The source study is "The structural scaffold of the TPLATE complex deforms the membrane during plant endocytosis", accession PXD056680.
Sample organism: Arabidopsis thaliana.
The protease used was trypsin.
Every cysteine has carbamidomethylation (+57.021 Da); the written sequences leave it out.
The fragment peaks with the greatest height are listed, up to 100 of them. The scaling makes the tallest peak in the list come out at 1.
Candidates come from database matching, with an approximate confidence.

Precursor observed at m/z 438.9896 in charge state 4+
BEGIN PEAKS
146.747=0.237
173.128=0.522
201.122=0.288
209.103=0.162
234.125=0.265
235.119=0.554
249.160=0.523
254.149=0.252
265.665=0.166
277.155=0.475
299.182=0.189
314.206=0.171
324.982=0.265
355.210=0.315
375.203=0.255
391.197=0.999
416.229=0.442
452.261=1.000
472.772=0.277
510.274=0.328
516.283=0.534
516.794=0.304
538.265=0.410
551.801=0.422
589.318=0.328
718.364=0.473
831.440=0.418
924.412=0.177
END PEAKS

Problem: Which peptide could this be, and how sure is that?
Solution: YLNFLASLLEHPHAK
How sure: high

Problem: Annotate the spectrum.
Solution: y4 = 452.261, b3 = 391.197, int(HP) = 235.119, y9 2+ = 516.283, a2 = 249.160, b2 = 277.155, y6 = 718.364, y7 2+ = 416.229, y10 2+ = 551.801, y7 = 831.440, b4 = 538.265, a4 = 510.274, y5 = 589.318, y3 = 355.210, y2-NH3 = 201.122, y8 2+ = 472.772, int(LNF) = 375.203, int(SLL) = 314.206, int(HA) = 209.103

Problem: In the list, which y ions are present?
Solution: y3, y4, y5, y6, y7, y8, y9 and y10.

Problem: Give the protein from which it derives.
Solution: Protein virilizer homolog (VIR, F4J8G7), residues 1166 to 1180; the same sequence is also encoded elsewhere (other genes: 3).

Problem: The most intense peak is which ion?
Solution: m/z 452.261 is assigned as y4, that is, the last 4 residues (PHAK), charge 1+.

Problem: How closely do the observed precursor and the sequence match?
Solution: By calculation the m/z is 438.9912, which means an error of -3.8 ppm.